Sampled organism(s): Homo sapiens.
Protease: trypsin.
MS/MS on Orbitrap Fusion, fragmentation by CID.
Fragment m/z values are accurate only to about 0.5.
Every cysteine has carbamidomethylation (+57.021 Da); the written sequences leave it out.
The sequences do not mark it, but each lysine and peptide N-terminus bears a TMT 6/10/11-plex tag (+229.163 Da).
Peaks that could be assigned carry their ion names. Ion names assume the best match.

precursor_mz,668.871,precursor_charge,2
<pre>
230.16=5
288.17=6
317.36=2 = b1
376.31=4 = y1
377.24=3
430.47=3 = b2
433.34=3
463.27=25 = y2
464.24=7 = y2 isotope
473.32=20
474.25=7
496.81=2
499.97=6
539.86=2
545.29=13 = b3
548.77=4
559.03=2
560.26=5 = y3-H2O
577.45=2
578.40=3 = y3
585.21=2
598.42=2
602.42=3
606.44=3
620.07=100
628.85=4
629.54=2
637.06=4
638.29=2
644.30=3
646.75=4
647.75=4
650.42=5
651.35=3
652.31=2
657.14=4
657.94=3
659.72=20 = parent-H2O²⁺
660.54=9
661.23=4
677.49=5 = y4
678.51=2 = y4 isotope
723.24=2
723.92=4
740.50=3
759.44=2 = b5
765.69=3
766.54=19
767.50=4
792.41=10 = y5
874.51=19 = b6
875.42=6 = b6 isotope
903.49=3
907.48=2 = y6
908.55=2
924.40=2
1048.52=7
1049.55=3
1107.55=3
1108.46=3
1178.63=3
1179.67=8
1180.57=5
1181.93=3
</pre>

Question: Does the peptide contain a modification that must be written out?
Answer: No, nothing to report.

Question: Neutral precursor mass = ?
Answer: Applying (m/z − 1.00728) × 2 yields 1335.727 Da.

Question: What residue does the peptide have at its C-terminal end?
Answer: It is lysine (K).

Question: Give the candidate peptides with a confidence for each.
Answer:
* SIDDVDSK (very high)

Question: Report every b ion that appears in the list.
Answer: b1, b2, b3, b5 and b6.

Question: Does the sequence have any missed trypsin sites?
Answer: Zero missed sites.

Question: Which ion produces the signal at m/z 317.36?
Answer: It is b1 at m/z 317.36: the first residue (S), charge 1+.